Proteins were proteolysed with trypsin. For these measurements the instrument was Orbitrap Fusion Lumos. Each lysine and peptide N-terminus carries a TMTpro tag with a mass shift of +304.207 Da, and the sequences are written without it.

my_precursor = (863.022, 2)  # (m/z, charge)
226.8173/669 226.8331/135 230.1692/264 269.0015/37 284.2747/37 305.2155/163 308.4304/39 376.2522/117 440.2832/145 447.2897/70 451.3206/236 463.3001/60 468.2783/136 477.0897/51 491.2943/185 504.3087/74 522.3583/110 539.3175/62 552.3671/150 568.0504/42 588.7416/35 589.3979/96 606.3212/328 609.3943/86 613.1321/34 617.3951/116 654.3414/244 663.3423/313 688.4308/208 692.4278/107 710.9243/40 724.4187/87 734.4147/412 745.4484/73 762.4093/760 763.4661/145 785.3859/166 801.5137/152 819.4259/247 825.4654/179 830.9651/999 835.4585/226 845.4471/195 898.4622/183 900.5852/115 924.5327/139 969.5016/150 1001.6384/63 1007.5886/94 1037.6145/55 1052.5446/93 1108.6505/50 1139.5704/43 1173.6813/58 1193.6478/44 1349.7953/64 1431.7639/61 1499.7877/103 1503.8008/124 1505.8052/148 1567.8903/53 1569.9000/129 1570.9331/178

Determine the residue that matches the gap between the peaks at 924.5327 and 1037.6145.
They sit 113.0818 apart, and that matches leucine or isoleucine (L/I) (residue mass 113.0841).

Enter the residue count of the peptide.
The peptide is 12 residues long.

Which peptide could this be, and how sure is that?
AAGIAIVTGDTK 0.99

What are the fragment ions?
y(1) 451.3206
y(2) 552.3671
y(4) 724.4187
y(5) 825.4654
y(6) 924.5327
y(7) 1037.6145
y(8) 1108.6505
y(11) 1349.7953
b(1) 376.2522
b(2) 447.2897
b(3) 504.3087
b(4) 617.3951
b(5) 688.4308
b(6) 801.5137
b(7) 900.5852
b(8) 1001.6384
b(10) 1173.6813
a(4) 589.3979
intact tag 305.2155
Apparently also in the isolation window: YADMLAM(ox)SAK (2+), giving y(2) 522.3583, b(2) 539.3175, y(3) 609.3943, b(3) 654.3414, b(4) 785.3859, b(5) 898.4622, b(6) 969.5016